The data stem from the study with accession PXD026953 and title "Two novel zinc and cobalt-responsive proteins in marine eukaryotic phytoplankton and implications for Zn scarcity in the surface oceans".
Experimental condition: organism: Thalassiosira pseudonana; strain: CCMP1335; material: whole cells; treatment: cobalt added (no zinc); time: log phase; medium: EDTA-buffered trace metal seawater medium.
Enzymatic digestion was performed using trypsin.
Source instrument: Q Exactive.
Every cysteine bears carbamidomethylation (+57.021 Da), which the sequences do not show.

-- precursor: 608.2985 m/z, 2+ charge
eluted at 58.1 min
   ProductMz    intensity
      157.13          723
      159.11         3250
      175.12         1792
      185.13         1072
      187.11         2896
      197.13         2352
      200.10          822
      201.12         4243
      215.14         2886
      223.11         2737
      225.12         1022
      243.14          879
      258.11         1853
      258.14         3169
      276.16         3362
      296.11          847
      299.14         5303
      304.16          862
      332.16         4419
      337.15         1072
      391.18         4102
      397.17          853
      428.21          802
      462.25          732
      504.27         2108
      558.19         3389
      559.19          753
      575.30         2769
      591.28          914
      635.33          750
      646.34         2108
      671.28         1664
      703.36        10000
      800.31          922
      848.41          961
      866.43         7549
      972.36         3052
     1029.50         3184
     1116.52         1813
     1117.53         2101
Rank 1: VSYYGAALDEK [very high, 99%]
Molecular formula: C55H82N12O19; Matched intensity: 59%; Backbone bonds with an ion: 9 of 10; Observed mass: 1214.582 Da; Termini: one end was not made by the enzyme; Stretches of unproven order: E10-K11
Fragment ions:
mz,ion
157.13,AL-CO internal
159.11,a2
185.13,AL internal
187.11,b2
200.10,GAA internal
258.14,y2-H2O
276.16,y2
332.16,b3-H2O
391.18,y3
504.27,y4
575.30,y5
646.34,y6
703.36,y7
848.41,y8-H2O
866.43,y8
1029.50,y9
1116.52,y10
1117.53,y10 M+1